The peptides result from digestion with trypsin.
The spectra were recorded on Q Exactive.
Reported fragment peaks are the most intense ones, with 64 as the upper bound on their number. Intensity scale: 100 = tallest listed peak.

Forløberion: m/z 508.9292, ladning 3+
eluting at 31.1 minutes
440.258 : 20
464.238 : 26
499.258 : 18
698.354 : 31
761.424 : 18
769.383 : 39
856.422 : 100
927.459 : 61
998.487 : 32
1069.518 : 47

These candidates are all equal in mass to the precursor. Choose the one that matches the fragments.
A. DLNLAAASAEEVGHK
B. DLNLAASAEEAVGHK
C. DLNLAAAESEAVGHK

The answer is A.

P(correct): 99%
Ions assigned:
440.258 y4
464.238 y9(2+)
698.354 y6
769.383 y7
856.422 y8
927.459 y9
998.487 y10
1069.518 y11